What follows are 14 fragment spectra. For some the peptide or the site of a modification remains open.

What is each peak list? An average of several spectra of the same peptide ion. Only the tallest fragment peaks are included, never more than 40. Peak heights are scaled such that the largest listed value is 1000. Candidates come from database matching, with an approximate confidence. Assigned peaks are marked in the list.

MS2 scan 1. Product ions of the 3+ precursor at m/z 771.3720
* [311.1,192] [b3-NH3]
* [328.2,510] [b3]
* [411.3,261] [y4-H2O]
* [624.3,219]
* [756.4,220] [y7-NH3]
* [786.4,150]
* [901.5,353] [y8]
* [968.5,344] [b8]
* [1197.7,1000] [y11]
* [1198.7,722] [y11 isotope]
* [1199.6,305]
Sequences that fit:
#1 AQQQQQQQFPAQQQESQPGK	60%
#2 something else	40%

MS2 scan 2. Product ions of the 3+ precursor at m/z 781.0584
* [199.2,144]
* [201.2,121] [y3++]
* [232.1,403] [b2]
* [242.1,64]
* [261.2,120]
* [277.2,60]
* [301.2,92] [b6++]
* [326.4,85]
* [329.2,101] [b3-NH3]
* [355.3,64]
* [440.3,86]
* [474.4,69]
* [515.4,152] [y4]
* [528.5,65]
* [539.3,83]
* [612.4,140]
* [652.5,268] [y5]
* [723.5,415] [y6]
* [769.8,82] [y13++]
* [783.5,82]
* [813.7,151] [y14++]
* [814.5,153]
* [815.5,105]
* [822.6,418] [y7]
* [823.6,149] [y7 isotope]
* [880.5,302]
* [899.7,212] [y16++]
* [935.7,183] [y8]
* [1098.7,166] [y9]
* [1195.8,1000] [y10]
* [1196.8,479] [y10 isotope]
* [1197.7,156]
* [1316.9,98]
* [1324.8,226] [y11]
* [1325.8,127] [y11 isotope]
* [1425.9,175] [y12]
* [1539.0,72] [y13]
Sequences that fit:
#1 C(+57.02)ANPTGN(+0.98)SLTEPYIVAHNLLR	80%
#2 C(+57.02)AN(+0.98)PTGNSLTEPYIVAHNLLR	20%

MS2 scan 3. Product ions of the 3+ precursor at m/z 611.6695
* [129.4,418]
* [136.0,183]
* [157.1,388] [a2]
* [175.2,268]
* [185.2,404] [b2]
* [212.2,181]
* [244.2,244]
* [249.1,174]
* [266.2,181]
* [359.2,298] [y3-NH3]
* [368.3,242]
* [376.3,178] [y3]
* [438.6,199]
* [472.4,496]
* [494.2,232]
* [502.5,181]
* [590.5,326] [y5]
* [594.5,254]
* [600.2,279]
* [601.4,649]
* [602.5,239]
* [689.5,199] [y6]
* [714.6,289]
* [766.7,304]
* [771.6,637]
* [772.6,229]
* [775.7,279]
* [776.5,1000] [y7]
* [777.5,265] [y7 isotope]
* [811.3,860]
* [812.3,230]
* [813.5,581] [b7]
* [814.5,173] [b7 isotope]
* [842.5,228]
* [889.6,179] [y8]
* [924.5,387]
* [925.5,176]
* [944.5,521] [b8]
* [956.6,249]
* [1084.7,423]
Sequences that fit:
#1 AIYHTLNMLSVDVTKK	90%
Mods: none

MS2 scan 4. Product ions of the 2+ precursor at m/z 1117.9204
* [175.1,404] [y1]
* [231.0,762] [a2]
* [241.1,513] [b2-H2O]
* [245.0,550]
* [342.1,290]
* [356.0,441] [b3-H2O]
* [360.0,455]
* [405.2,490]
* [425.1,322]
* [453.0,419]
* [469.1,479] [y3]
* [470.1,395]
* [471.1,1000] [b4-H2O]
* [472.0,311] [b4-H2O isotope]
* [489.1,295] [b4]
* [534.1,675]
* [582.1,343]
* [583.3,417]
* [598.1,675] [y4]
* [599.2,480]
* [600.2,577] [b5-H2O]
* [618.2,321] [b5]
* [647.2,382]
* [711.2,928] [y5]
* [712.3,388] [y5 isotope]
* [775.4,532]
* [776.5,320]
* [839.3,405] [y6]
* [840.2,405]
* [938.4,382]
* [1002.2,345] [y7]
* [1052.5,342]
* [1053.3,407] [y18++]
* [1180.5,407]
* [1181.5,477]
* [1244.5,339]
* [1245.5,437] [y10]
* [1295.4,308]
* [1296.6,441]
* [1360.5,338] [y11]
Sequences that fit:
#1 EEDDEADADGAN(+0.98)YQLEM(+15.99)M(+15.99)R	90%
#2 EEDDEADADGANYQ(+0.98)LEM(+15.99)M(+15.99)R	5%
Mods: deamidation on N12, oxidation on M17 and oxidation on M18

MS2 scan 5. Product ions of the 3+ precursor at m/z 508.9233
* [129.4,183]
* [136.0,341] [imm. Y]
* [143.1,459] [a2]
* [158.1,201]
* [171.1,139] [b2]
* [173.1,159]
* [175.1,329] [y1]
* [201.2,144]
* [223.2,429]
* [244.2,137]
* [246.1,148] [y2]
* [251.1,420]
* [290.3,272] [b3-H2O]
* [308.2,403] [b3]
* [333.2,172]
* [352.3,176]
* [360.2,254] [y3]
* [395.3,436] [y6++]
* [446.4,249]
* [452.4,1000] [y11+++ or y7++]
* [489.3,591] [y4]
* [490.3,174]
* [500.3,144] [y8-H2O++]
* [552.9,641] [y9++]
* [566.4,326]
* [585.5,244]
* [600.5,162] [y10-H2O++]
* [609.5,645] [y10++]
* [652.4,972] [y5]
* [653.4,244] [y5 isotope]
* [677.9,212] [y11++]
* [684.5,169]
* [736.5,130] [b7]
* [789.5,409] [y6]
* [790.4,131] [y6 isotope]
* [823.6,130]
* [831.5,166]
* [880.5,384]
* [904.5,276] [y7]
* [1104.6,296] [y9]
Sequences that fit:
#1 AVHLSLDHYENAR	99%
Mods: none

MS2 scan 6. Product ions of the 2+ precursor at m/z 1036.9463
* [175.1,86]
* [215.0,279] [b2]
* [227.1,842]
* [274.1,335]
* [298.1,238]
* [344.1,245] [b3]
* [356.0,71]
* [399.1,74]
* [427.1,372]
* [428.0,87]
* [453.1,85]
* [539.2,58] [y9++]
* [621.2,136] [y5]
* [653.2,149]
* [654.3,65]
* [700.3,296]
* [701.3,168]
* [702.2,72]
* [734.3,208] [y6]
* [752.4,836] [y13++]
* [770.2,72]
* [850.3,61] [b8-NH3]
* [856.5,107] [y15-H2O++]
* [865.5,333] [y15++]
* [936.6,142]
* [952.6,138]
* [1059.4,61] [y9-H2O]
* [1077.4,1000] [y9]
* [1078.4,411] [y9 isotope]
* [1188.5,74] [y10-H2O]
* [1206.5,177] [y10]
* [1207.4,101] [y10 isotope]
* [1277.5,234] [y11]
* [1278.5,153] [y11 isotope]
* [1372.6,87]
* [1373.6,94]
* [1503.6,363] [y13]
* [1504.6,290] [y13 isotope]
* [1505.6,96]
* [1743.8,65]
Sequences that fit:
#1 DVEPEPEAEPMDLTDEEK	90%
Mods: none

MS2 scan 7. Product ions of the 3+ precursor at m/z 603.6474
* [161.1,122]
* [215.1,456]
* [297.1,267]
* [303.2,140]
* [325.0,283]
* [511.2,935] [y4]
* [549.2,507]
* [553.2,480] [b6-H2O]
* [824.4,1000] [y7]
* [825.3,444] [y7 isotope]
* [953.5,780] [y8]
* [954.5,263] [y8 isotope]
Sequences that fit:
#1 AGDLTIADVESLLNSYK	60%
#2 something else	40%

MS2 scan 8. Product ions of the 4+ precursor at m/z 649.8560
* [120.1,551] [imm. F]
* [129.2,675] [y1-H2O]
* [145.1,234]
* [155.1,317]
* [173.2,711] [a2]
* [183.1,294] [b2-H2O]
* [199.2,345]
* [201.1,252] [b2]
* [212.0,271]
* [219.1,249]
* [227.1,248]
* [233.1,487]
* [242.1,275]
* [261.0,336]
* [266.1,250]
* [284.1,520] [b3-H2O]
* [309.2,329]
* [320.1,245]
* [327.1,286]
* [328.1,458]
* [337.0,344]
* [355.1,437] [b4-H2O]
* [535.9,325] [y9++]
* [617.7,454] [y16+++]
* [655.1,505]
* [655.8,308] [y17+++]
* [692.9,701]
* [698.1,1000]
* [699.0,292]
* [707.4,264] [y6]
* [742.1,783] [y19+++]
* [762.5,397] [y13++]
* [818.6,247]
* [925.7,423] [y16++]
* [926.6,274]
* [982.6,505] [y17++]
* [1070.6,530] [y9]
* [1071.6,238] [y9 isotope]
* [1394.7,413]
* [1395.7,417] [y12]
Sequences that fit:
#1 EATAFLLDVLKPN(+0.98)LPEHAFLQTK	90%
Mods: deamidation on N13

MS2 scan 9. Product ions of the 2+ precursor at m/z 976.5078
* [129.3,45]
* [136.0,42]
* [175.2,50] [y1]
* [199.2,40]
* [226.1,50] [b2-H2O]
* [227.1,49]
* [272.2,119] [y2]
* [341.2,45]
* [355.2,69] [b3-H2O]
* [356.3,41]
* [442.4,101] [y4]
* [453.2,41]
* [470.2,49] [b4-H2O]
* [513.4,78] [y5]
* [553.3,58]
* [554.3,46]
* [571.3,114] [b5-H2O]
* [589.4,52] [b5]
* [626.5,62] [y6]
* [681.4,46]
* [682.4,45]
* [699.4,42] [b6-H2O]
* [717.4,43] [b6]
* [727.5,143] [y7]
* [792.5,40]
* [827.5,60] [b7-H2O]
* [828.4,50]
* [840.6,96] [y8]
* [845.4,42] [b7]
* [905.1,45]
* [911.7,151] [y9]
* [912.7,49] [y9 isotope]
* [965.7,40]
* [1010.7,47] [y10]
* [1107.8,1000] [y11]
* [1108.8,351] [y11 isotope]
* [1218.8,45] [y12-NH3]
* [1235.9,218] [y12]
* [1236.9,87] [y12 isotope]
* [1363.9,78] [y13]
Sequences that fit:
#1 ENEDTQQPVALTLAGLPR	99%
Mods: none

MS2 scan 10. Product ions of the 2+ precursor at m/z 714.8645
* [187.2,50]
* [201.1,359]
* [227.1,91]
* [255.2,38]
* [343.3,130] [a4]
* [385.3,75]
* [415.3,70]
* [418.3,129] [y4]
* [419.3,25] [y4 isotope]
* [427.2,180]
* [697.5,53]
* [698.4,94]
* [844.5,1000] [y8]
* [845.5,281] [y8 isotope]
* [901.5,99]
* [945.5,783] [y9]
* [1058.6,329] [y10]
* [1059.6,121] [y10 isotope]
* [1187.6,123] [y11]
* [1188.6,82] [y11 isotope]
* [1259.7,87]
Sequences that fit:
#1 AVAEITPEEAVGDK	90%
Mods: none

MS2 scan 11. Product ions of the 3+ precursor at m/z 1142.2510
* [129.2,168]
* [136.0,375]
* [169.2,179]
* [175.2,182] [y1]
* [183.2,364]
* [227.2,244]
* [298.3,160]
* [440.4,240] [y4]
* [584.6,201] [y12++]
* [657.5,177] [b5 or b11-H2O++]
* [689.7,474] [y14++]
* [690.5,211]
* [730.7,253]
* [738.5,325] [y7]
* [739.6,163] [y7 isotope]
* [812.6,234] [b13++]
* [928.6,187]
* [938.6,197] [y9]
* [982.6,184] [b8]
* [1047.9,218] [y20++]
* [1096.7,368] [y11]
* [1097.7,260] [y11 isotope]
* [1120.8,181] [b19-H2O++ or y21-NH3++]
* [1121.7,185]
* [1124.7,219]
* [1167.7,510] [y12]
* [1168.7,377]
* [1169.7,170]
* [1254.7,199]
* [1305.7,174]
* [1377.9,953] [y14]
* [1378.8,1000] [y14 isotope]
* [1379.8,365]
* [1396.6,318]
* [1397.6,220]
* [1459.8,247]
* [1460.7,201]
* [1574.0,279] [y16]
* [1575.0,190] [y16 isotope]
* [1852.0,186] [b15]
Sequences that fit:
#1 EELQ(+0.98)RPLDSVYEYIDPVPIASASIAQVHGAR	99%
Mods: deamidation on Q4

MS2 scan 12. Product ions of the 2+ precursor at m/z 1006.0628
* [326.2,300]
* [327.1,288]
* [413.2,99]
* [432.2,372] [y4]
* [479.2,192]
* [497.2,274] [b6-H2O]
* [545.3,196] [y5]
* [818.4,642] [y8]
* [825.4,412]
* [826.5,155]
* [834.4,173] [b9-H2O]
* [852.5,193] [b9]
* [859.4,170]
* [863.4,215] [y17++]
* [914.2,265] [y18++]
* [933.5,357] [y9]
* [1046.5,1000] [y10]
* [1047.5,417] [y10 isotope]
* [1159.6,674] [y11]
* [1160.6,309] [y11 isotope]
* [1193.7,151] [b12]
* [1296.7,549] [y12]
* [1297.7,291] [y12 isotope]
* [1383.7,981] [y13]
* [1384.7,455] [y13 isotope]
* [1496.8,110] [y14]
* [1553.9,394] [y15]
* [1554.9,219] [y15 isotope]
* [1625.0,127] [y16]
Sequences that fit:
#1 ALTTAGISHIIDTTAISIGR	99%
Mods: none

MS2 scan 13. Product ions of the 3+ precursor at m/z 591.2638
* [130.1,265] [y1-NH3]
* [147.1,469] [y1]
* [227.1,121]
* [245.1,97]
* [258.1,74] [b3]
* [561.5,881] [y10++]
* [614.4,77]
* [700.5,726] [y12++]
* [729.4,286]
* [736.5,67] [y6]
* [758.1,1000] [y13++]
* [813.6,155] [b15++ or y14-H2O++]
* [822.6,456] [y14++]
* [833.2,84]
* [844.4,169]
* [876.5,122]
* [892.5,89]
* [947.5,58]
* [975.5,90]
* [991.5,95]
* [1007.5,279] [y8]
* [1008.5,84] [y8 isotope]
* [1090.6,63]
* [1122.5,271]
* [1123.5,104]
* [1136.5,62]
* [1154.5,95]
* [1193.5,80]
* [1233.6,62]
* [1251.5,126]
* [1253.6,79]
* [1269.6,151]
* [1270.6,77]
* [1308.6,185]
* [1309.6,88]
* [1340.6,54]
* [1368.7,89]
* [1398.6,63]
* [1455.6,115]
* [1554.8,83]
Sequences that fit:
#1 AGEDYDGGRDLDDFVK	90%
Mods: none

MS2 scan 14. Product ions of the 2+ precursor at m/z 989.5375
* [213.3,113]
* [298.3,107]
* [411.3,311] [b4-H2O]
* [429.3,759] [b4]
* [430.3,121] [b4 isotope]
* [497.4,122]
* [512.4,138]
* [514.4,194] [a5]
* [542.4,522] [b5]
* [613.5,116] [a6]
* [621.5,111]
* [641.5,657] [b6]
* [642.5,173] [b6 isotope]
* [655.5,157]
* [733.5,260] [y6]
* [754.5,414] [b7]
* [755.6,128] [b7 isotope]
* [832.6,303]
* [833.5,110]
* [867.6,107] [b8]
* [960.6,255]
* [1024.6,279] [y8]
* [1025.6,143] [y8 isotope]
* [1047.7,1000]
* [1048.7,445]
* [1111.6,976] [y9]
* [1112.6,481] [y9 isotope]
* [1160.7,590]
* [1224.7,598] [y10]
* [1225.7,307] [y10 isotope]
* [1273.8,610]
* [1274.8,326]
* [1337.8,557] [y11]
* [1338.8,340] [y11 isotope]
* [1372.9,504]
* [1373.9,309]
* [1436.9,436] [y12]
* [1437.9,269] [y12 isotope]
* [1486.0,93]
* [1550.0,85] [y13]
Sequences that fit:
#1 EDIAIVLISQYIANM(+15.99)IR	90%
Mods: oxidation on M15

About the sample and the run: The sample was sourced from Zea mays. Fragmented by HCD. Low-resolution MS/MS; allow 0.5 m/z on fragment masses.